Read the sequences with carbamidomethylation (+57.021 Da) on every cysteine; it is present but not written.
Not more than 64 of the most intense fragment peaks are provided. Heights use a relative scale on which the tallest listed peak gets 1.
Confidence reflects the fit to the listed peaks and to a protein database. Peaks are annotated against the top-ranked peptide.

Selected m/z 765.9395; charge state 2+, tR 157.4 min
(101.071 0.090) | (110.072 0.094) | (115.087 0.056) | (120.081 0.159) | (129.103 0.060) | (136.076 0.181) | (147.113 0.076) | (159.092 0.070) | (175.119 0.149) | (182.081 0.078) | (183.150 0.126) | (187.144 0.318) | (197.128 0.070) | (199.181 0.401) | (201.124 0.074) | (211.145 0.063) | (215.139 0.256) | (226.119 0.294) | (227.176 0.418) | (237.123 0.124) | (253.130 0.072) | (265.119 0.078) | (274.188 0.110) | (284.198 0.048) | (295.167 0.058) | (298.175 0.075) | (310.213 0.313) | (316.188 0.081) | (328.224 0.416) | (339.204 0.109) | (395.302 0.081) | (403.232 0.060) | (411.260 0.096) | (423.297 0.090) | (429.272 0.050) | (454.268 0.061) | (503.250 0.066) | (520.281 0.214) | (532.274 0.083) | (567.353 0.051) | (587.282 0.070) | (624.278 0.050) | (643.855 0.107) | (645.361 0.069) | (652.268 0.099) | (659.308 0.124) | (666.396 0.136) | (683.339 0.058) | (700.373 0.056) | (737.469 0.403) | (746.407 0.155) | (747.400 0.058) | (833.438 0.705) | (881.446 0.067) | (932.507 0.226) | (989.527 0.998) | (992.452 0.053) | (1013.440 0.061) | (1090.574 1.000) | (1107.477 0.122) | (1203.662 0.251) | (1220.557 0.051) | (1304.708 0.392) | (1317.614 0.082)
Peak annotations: {"175.119": "y1", "187.144": "internal LT-CO", "197.128": "internal LT-H2O", "199.181": "a2", "215.139": "internal LT", "227.176": "b2", "274.188": "y2", "298.175": "internal TLT-H2O", "310.213": "b3-H2O", "316.188": "internal TLT", "328.224": "b3", "403.232": "y3", "423.297": "b4-H2O", "429.272": "internal LTLT", "532.274": "y4", "643.855": "y12-H2O^2", "645.361": "y5", "746.407": "y6", "833.438": "y7", "932.507": "y8", "989.527": "y9", "1090.574": "y10", "1203.662": "y11", "1304.708": "y12"}
First choice: LLTLTGVSTLEEVR (secure, 99%)
Theoretical neutral mass: 1529.8665 Da; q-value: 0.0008; Stretches of unproven order: none

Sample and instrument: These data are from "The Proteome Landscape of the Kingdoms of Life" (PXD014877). The sample: organism: Gallus gallus; fraction: high-pH fraction 7. The protein sample was treated with trypsin for digestion. Instrument: Q Exactive (fragmentation by HCD).